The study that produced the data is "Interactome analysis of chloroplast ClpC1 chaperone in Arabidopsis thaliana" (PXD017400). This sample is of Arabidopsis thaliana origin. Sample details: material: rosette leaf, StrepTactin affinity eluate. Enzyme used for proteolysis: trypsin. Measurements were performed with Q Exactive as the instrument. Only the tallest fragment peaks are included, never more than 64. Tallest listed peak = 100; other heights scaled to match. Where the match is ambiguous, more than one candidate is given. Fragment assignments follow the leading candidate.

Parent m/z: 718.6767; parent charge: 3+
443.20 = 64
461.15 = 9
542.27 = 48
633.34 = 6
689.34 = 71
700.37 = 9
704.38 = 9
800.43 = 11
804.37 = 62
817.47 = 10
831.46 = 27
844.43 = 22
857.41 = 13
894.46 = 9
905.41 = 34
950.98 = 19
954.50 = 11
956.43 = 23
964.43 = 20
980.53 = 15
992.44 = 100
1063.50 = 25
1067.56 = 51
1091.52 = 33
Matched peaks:
443.20 → y(4)+
542.27 → y(5)+
689.34 → y(6)+
804.37 → y(7)+
905.41 → y(8)+
964.43 → b(9)+
992.44 → y(9)+
1063.50 → b(10)+
1091.52 → y(10)+
Proposed peptide: GILGYTEDDVVSTDFVGD(-18.01)NR (35%)